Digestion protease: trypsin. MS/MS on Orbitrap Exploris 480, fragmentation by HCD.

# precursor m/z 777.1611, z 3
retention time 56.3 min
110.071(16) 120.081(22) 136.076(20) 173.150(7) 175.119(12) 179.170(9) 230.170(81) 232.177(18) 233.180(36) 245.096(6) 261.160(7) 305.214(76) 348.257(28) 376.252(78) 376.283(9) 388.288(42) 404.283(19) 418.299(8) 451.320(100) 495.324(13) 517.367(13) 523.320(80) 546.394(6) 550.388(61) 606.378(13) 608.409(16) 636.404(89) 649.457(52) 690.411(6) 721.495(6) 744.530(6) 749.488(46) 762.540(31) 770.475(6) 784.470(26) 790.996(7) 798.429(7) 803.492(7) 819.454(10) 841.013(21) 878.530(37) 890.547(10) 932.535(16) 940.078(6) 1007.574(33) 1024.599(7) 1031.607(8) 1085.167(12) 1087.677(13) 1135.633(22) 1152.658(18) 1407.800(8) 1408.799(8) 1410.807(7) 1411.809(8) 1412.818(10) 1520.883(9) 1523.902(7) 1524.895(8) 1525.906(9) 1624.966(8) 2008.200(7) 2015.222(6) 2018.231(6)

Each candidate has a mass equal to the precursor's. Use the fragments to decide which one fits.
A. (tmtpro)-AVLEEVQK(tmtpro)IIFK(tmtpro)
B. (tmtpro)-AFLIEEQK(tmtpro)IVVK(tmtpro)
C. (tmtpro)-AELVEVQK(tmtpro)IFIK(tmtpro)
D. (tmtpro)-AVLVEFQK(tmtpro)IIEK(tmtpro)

Result: B, (tmtpro)-AFLIEEQK(tmtpro)IVVK(tmtpro). Per candidate, the matched b and y ions number 3 for A, 16 for B, 3 for C and 3 for D.

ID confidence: 99%
Annotated peaks: imm. F at 120.081; FL internal at 261.160; tag ion at 305.214; a(1) at 348.257; b(1) at 376.252; y(1) at 451.320; a(2) at 495.324; b(2) at 523.320; K(tmtpro)I internal at 546.394; y(2) at 550.388; a(3) at 608.409; b(3) at 636.404; y(3) at 649.457; EQK(tmtpro) internal at 690.411; a(4) at 721.495; y(4)-H2O at 744.530; b(4) at 749.488; y(4) at 762.540; b(8)^2+ at 784.470; y(8)^2+ at 790.996; EQK(tmtpro)I internal at 803.492; EEQK(tmtpro) internal at 819.454; b(9)^2+ at 841.013; b(5) at 878.530; b(10)^2+ at 890.547; b(11)^2+ at 940.078; b(6) at 1007.574; b(7) at 1135.633